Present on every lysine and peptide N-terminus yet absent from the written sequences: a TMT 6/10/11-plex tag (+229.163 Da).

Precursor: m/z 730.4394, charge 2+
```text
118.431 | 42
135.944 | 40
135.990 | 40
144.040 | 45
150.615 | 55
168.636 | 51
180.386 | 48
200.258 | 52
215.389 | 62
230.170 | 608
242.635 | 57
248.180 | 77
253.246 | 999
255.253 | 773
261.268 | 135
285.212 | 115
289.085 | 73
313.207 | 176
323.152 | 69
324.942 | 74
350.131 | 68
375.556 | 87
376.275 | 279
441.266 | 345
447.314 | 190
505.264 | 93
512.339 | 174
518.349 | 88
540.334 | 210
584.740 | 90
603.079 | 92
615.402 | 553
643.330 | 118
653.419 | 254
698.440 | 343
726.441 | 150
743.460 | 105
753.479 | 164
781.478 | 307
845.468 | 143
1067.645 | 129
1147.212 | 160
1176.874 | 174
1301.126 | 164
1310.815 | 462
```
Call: M[+15.9949]QVLQPAAK (0.99)
Mods: oxidation on M1 | Formula: C59[13C]8H116N14[15N]2O17S | Error: +0.6 ppm | Matched intensity: 41% | Bond coverage: 6 of 8 | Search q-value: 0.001
Marked peaks: [(230.170, "tag ion"), (376.275, "y1"), (441.266, "b2-CH4SO"), (447.314, "y2"), (505.264, "b2"), (518.349, "y3"), (540.334, "b3-CH4SO"), (615.402, "y4"), (653.419, "b4-CH4SO"), (698.440, "prec-CH4SO++"), (743.460, "y5"), (781.478, "b5-CH4SO"), (845.468, "b5")]

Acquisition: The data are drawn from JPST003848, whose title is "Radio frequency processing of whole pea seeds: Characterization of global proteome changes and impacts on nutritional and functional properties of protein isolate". Sample origin: Lathyrus oleraceus subsp. oleraceus. The sample: material: seed protein isolate. Enzyme: trypsin. The instrument in this experiment was Q Exactive.